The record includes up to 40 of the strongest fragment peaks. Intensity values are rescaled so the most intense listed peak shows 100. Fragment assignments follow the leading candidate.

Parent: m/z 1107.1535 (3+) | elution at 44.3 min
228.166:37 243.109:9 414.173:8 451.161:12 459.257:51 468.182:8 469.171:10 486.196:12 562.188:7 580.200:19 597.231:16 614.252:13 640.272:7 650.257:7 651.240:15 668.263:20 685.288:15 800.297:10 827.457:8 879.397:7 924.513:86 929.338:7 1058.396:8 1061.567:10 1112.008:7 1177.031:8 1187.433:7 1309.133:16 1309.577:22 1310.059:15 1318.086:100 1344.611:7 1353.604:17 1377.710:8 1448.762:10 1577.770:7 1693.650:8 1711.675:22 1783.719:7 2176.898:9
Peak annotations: y4 459.26; y8 827.46; y9 924.51; y10 1061.57; y13 1377.71; y14 1448.76; y15 1577.77; y20++ 1112.01; y24++ 1318.09; y25++ 1353.60; b5 486.20; b6 614.25; b7 685.29; y24-NH3++ 1309.58; y25-H2O++ 1344.61; b5-H2O 468.18; b5-NH3 469.17; b6-NH3 597.23; b7-NH3 668.26; internal NQ 243.11; internal GNNQ 414.17
Potential peptides:
#1 AEGNNQAPGEEEEEEEEATNTHPPASLPSQK, strong
Modified residues: none
Mass error: -0.3 ppm
Matched intensity: 66%
Backbone bonds with an ion: 11 of 30
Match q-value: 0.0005
Protein: Chromogranin-A (CHGA, P10645)
Taxon: Homo sapiens
Precursor neutral mass: 3318.439 Da

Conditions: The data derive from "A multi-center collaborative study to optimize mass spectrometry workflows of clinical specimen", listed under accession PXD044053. The specimen is from Homo sapiens. The digestion used trypsin. Which fragmentation method? HCD.